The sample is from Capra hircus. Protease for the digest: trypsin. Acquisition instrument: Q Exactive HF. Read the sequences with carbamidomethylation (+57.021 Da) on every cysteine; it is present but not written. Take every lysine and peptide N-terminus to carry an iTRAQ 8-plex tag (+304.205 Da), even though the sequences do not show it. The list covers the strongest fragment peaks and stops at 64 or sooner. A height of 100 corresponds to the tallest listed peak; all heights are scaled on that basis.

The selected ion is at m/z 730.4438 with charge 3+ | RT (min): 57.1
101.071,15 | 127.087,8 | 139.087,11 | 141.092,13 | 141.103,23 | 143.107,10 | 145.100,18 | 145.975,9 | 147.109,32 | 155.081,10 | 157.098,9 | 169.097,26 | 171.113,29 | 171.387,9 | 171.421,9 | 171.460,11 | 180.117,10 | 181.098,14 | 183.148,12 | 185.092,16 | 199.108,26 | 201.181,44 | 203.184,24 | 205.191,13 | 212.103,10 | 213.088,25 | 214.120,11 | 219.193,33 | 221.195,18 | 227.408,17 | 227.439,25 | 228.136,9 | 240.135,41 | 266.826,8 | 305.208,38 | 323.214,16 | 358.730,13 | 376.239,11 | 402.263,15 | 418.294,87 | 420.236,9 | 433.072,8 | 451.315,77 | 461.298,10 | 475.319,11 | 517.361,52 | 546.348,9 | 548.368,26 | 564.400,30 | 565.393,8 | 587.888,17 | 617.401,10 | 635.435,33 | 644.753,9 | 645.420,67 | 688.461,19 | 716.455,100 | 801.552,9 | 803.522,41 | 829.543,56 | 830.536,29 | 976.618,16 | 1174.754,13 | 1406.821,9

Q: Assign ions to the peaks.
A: y1+ 451.315 | y2+ 564.400 | y3+ 635.435 | y5+ 803.522 | y5++ 402.263 | b1+ 418.294 | b2+ 517.361 | b3+ 645.420 | b4+ 716.455 | b5+ 829.543 | y4-H2O+ 688.461 | internal-PAA 240.135 | immonium Q 101.071 | tag ion 305.208

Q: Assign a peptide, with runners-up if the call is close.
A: LVQAIFPTPDPAALK
Reliability: 99%

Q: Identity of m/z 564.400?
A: The peak at m/z 564.400 belongs to y2+, i.e. the last 2 residues (LK), charge 1+.

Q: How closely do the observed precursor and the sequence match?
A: The mass error is +0.7 ppm, as the calculated m/z is 730.4433.